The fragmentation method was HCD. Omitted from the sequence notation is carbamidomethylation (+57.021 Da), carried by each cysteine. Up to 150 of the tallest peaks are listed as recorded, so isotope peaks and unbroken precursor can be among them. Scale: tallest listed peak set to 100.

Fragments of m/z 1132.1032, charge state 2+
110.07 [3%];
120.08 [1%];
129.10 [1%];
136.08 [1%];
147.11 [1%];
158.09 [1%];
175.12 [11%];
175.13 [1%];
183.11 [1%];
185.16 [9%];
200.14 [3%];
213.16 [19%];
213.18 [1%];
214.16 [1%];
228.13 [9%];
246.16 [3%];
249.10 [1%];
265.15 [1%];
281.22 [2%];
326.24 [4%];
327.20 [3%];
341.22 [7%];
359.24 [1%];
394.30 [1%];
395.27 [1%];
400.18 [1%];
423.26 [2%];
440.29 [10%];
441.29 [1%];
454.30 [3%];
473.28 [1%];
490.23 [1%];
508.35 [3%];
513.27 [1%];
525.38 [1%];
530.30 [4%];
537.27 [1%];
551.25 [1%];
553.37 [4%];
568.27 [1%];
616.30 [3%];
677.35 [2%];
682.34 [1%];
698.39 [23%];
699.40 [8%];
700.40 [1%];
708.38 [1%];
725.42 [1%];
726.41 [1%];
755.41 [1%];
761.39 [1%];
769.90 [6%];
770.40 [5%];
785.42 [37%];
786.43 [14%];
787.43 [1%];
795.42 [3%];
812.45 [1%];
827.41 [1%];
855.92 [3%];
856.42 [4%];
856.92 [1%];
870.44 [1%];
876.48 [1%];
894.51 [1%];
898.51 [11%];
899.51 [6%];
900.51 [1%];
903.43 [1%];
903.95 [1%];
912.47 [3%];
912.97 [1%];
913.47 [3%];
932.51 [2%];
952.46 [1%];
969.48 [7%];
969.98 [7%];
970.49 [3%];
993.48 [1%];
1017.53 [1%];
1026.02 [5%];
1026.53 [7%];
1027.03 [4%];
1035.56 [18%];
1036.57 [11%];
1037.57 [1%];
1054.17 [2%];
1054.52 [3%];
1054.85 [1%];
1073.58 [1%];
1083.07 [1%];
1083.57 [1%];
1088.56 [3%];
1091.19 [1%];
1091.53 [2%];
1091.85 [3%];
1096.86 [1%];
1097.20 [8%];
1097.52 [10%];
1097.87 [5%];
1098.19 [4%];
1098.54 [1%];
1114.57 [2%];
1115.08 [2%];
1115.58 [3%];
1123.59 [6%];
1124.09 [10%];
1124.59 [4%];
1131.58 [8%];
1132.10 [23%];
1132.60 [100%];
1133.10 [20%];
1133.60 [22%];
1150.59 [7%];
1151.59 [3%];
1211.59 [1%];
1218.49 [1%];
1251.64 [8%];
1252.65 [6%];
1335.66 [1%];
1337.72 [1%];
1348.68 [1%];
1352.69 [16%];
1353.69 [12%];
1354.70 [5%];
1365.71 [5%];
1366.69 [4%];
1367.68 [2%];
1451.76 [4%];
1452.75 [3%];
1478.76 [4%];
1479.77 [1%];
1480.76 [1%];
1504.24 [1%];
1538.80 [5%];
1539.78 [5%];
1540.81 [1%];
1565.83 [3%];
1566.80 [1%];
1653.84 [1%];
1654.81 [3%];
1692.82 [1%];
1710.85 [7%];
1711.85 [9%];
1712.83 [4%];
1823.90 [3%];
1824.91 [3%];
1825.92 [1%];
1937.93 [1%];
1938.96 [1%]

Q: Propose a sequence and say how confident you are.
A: VLLNLGDSVTTDHISPAGNIAR
Estimated confidence: 99%

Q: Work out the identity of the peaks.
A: H immonium = 110.07 | y1-NH3 = 158.09 | y1 = 175.12 | a2 = 185.16 | internal-LN-CO = 200.14 | b2 = 213.16 | b2 isotope = 214.16 | internal-LN = 228.13 | y2 = 246.16 | b3 = 326.24 | internal-LLN = 341.22 | y3 = 359.24 | internal-NLGD = 400.18 | b4-NH3 = 423.26 | b4 = 440.29 | b4 isotope = 441.29 | internal-LLNL = 454.30 | y4 = 473.28 | y5-NH3 = 513.27 | a5 = 525.38 | y5 = 530.30 | b5 = 553.37 | y7 = 698.39 | y7 isotope = 699.40 | y7 2nd isotope = 700.40 | b7-NH3 = 708.38 | b7 = 725.42 | y15-NH3 2+ = 761.39 | y15 2+ = 769.90 | y15 2+ isotope = 770.40 | y8 = 785.42 | y8 isotope = 786.43 | y8 2nd isotope = 787.43 | b8-NH3 = 795.42 | b8 = 812.45 | y16 2+ = 827.41 | y17 2+ = 855.92 | y17 2+ isotope = 856.42 | y17 2+ 2nd isotope = 856.92 | y9 = 898.51 | y9 isotope = 899.51 | y9 2nd isotope = 900.51 | y18-NH3 2+ = 903.95 | y18 2+ = 912.47 | y18 2+ isotope = 912.97 | y18 2+ 2nd isotope = 913.47 | y19 2+ = 969.48 | y19 2+ isotope = 969.98 | y19 2+ 2nd isotope = 970.49 | y20-NH3 2+ = 1017.53 | y20 2+ = 1026.02 | y20 2+ isotope = 1026.53 | y20 2+ 2nd isotope = 1027.03 | y10 = 1035.56 | y10 isotope = 1036.57 | y10 2nd isotope = 1037.57 | y21-H2O 2+ = 1073.58 | parent-NH3 2+ = 1123.59 | parent-NH3 2+ isotope = 1124.09 | parent-NH3 2+ 2nd isotope = 1124.59 | parent 2+ = 1132.10 | y11 = 1150.59 | y11 isotope = 1151.59 | y12 = 1251.64 | y12 isotope = 1252.65 | y13-NH3 = 1335.66 | b13-NH3 = 1348.68 | y13 = 1352.69 | y13 isotope = 1353.69 | y13 2nd isotope = 1354.70 | b13 = 1365.71 | y14 = 1451.76 | b14 = 1478.76 | b14 isotope = 1479.77 | y15 = 1538.80 | b15 = 1565.83 | y16 = 1653.84 | y17-H2O = 1692.82 | y17 = 1710.85 | y17 isotope = 1711.85 | y18 = 1823.90 | y18 isotope = 1824.91 | y18 2nd isotope = 1825.92 | y19 = 1937.93

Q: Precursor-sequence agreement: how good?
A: Expected m/z 1132.1057; deviation -2.2 ppm.

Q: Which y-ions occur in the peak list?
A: y1, y2, y3, y4, y5, y7, y8, y9, y10, y11, y12, y13, y14, y15, y16, y17, y18, y19 and y20.

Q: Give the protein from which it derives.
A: Cytoplasmic aconitate hydratase (ACO1, P21399), residues 667 to 688.